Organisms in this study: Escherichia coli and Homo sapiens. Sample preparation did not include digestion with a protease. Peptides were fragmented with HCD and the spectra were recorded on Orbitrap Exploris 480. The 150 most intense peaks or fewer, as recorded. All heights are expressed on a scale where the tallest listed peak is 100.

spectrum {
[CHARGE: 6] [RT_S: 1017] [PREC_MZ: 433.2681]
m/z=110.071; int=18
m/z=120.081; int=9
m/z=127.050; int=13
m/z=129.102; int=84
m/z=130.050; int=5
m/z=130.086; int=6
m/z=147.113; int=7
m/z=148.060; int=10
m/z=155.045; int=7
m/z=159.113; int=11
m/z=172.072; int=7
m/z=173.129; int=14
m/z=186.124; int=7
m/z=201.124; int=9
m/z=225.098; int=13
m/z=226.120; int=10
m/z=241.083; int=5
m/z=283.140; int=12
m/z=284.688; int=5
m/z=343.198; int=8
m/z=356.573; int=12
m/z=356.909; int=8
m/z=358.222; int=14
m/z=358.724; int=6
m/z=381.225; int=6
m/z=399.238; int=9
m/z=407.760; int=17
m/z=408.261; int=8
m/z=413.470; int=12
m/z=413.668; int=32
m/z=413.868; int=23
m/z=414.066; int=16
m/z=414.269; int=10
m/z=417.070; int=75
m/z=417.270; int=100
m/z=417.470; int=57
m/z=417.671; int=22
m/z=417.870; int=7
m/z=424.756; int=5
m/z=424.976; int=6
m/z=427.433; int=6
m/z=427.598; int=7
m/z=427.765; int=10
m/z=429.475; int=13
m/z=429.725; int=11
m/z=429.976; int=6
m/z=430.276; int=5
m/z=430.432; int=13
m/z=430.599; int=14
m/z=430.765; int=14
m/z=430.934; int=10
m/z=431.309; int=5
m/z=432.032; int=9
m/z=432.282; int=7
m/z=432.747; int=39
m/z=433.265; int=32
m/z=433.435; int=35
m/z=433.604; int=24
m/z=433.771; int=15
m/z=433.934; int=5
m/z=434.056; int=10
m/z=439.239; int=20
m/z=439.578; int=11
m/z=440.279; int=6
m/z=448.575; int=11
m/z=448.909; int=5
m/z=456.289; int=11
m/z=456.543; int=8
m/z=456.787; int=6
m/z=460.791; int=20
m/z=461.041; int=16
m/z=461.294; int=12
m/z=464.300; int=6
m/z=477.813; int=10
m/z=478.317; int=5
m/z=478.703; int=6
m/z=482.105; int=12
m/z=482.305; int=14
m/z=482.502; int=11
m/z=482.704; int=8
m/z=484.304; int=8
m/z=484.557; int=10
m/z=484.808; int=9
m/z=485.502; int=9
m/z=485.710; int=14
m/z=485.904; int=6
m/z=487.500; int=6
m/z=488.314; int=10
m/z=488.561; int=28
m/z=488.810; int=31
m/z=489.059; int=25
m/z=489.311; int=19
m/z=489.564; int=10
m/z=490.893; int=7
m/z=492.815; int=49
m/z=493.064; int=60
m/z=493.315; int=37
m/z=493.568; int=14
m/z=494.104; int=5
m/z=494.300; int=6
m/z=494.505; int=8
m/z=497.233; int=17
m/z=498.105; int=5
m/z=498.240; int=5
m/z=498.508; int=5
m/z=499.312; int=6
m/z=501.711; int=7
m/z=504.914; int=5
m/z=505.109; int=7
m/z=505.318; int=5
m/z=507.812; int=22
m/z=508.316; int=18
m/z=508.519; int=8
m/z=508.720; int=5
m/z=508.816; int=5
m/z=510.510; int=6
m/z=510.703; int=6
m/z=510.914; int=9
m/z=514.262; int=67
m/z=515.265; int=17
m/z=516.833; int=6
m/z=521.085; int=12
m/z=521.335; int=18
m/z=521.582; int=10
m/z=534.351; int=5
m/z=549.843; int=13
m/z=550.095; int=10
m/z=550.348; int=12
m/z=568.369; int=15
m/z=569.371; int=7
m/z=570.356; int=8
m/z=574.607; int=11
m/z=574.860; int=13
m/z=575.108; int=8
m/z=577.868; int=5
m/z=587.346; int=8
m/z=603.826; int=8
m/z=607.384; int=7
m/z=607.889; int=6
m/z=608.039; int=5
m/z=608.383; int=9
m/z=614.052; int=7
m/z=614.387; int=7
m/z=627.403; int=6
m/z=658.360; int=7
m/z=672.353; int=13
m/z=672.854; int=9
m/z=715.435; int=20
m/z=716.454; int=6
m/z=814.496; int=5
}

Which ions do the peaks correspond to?
- y1 +K, 147.113
- y3 +RK, 431.309
- y4 +H, 568.369
- y4++, 284.688
- y5 +F, 715.435
- y5++, 358.222
- y6 +V, 814.496
- y6++, 407.760
- y7++ +I, 464.300
- y8++ +S, 507.812
- y10++ +AK, 607.384
- y15+++, 614.052
- b2 +GN, 172.072
- b4 +KV, 399.238
- b5 +D, 514.262
- y1-H2O, 129.102
- y1-NH3, 130.086
- b2-NH3, 155.045
- b3-NH3, 283.140
- b4-H2O, 381.225
- b5-NH3, 497.233
- prec-NH3^6, 430.432
- imm H, 110.071
- imm F, 120.081
- y5++ iso1, 358.724
- y6++ iso1, 408.261
- prec-NH3^6 iso1, 430.599
- prec-NH3^6 iso2, 430.765
- prec-NH3^6 iso3, 430.934
- b5-NH3 iso1, 498.240
- y8++ iso1, 508.316
- y8++ iso2, 508.816
- b5 iso1, 515.265
- y4 iso1, 569.371
- y10++ iso1, 607.889
- y15+++ iso1, 614.387

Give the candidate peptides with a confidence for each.
GNKVDIKDRKVKAKSIVFHRKK - almost certain

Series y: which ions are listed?
y1, y3, y4, y5, y6, y7, y8, y10 and y15.

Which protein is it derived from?
GTP-binding nuclear protein Ran (RAN, P62826, Homo sapiens), residues 121 to 142.